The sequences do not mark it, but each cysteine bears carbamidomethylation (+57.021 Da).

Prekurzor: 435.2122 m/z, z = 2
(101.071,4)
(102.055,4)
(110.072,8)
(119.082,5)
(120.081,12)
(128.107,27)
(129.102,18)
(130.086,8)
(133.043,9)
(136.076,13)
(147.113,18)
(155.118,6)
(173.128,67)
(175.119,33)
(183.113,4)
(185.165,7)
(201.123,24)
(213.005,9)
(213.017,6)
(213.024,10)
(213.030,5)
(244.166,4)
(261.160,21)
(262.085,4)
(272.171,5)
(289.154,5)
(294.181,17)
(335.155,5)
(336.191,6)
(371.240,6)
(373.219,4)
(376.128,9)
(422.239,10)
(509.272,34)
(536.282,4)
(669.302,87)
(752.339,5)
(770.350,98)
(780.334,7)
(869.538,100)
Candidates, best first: {"VTCSGAFK": "99%"}
Bonds covered: 6 of 7
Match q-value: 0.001
From protein: DNA damage-binding protein 1 (DDB1, Q16531)
Residues: 376-383
Neutral mass: 868.410 Da
Residues the ladder does not order: G5-A6
Fragment annotation:
- 120.081: Imm-F
- 129.102: y(1)-18
- 130.086: y(1)-17
- 133.043: Imm-C(cam)
- 147.113: y(1)
- 173.128: a(2)
- 183.113: b(2)-18
- 201.123: b(2)
- 262.085: TC internal
- 294.181: y(2)
- 335.155: y(6)^2
- 376.128: CSGA internal
- 422.239: y(4)
- 509.272: y(5)
- 669.302: y(6)
- 752.339: y(7)-18
- 770.350: y(7)

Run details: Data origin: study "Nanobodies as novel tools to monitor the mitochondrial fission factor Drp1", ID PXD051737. The analysed material came from Homo sapiens. Recorded for this sample: strain: U2OS; material: cell lysate pull-down (bound fraction); extract: nanotrap immunoprecipitation. Digested with trypsin. MS instrument: Q Exactive HF. Note that fragments of known charge are reported as if singly charged.